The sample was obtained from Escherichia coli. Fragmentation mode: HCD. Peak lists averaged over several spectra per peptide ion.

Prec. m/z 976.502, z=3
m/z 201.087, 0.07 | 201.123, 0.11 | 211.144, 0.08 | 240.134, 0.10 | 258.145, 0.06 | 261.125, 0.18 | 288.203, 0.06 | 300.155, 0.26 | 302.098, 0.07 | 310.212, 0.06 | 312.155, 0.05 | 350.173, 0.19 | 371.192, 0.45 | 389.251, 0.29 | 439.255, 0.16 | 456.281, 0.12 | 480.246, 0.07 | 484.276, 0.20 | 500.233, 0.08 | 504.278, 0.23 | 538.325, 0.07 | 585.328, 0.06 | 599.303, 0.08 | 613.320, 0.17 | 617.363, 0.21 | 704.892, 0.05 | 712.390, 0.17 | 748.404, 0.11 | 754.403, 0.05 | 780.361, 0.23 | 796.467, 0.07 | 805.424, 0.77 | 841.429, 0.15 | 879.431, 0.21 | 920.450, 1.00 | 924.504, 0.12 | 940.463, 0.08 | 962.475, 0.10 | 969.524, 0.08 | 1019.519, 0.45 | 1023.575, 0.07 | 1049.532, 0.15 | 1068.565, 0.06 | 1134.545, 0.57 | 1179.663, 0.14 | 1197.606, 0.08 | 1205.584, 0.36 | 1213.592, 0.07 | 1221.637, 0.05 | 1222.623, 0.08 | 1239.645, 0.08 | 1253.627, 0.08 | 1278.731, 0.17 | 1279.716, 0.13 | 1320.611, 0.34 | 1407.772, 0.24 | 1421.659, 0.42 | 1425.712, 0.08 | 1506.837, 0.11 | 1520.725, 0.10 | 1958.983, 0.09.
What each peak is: 288.203 = y2 | 389.251 = y3 | 504.278 = y4 | 617.363 = y5 | 748.404 = y6 | 805.424 = y7 | 920.450 = y8 | 1019.519 = y9 | 1134.545 = y10 | 1205.584 = y11 | 1320.611 = y12 | 1421.659 = y13 | 1520.725 = y14 | 1958.983 = y18 | 1222.623 = y22++ | 300.155 = b3 | 371.192 = b4 | 484.276 = b5 | 613.320 = b6 | 712.390 = b7 | 841.429 = b8 | 969.524 = b9 | 1179.663 = b11 | 1278.731 = b12 | 1407.772 = b13 | 1506.837 = b14 | 456.281 = a5 | 585.328 = a6 | 201.087 = internal-EA | 201.123 = internal-VT | 211.144 = internal-PI | 240.134 = internal-EK-H2O | 258.145 = internal-EK | 302.098 = internal-DAD | 310.212 = internal-PIV | 439.255 = internal-PIVE | 538.325 = internal-PIVEV | 1279.716 = b12 13C
Possible identities:
1. GLEAIEVEKPIVEVTDADVDGMLDTLR 99%
Modified residues: none | Chemical formula: C126H211N31O46S | Theoretical neutral mass: 2926.4845 Da | Share of listed intensity explained: 79% | Backbone bonds with an ion: 22 of 26 | Species: Escherichia coli